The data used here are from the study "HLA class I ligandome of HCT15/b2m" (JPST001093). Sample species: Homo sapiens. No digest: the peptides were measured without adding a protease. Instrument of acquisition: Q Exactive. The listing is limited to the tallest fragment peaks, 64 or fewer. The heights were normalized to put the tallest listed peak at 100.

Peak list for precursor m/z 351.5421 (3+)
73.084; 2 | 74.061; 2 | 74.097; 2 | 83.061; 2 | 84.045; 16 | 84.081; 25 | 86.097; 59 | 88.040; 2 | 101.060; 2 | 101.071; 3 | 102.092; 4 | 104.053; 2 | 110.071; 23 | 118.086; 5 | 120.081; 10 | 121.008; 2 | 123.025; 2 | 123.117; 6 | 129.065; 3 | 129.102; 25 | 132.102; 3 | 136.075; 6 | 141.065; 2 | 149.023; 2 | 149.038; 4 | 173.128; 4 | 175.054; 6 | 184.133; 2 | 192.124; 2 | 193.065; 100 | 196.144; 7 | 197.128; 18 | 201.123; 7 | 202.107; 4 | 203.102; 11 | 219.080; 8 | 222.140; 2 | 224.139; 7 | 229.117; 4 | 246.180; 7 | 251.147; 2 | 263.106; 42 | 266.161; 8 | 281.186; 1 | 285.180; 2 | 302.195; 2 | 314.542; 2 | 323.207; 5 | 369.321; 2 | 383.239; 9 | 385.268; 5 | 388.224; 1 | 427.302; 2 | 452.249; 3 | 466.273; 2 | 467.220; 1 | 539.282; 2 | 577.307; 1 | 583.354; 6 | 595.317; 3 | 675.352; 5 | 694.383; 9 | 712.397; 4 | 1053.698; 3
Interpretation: QLVESLHKV, probability 0.99
Modifications: none | Elemental formula: C47H81N13O14 | Calculated mass: 1051.6026 Da | Mass error: +1.8 ppm | Matched intensity: 36% | Cleavages seen: 5 of 8 | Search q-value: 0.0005 | Protein's organism: Homo sapiens | Residues the ladder does not order: Q1-V3, S5-L6
Peak annotations:
| m/z | ion |
|---|---|
| 118.086 | y1 +V |
| 246.180 | y2 +K |
| 383.239 | y3 +H |
| 192.124 | y3(2+) |
| 583.354 | y5 +SL |
| 712.397 | y6 +E |
| 694.383 | y6-H2O |
| 224.139 | b2-H2O |
| 323.207 | b3-H2O |
| 452.249 | b4-H2O |
| 539.282 | b5-H2O |
| 101.071 | a1 |
| 466.273 | SLHK internal |
| 467.220 | ESLH internal |
| 84.045 | imm(E-H2O) |
| 84.081 | imm(K-NH3) |
| 86.097 | imm(L/I) |
| 110.071 | imm(H) |